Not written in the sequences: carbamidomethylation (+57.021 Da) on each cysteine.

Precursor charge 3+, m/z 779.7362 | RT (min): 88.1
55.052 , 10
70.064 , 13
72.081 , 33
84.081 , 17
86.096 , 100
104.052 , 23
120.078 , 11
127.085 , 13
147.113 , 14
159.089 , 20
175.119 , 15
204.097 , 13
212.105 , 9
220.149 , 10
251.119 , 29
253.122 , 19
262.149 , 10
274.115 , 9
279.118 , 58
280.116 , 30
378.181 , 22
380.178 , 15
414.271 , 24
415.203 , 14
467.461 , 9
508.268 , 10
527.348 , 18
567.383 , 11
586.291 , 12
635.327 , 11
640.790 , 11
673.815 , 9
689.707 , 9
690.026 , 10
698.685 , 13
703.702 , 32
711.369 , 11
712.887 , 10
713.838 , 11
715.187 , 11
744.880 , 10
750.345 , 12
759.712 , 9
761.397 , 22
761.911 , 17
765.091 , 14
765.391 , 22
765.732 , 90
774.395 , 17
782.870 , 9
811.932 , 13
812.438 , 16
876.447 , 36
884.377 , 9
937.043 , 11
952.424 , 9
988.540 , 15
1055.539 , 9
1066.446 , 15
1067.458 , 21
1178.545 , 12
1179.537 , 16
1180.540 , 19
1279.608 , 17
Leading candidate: IDWK(carb)ETPEAHVFQADLPGLK
Estimated confidence: 0.40
Annotated peaks:
55.052 , 10 (?)
70.064 , 13 (imm P)
72.081 , 33 (imm V)
84.081 , 17 (imm K-NH3)
86.096 , 100 (imm L/I)
104.052 , 23 (?)
120.078 , 11 (imm F)
127.085 , 13 (?)
147.113 , 14 (y1)
159.089 , 20 (imm W)
175.119 , 15 (?)
204.097 , 13 (?)
212.105 , 9 (?)
220.149 , 10 (?)
251.119 , 29 (?)
253.122 , 19 (?)
262.149 , 10 (?)
274.115 , 9 (?)
279.118 , 58 (?)
280.116 , 30 (?)
378.181 , 22 (?)
380.178 , 15 (?)
414.271 , 24 (y4)
415.203 , 14 (b3)
467.461 , 9 (?)
508.268 , 10 (?)
527.348 , 18 (y5)
567.383 , 11 (?)
586.291 , 12 (b4)
635.327 , 11 (?)
640.790 , 11 (?)
673.815 , 9 (?)
689.707 , 9 (?)
690.026 , 10 (?)
698.685 , 13 (?)
703.702 , 32 (?)
711.369 , 11 (?)
712.887 , 10 (y13++)
713.838 , 11 (?)
715.187 , 11 (?)
744.880 , 10 (?)
750.345 , 12 (?)
759.712 , 9 (?)
761.397 , 22 (y14++)
761.911 , 17 (?)
765.091 , 14 (?)
765.391 , 22 (?)
765.732 , 90 (?)
774.395 , 17 (?)
782.870 , 9 (?)
811.932 , 13 (y15++)
812.438 , 16 (y15++ M+1)
876.447 , 36 (y16++)
884.377 , 9 (?)
937.043 , 11 (?)
952.424 , 9 (?)
988.540 , 15 (y9)
1055.539 , 9 (?)
1066.446 , 15 (?)
1067.458 , 21 (?)
1178.545 , 12 (?)
1179.537 , 16 (?)
1180.540 , 19 (?)
1279.608 , 17 (?)

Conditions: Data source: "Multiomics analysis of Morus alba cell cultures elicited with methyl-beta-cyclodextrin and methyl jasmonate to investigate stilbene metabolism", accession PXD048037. Organism: Morus alba. Conditions of this sample: material: suspension culture cells; extract: total protein, phenol extraction, tryptic digest. Digest: trypsin. The mass spectrometer used was 6550 iFunnel Q-TOF LC/MS, with CID as the fragmentation method.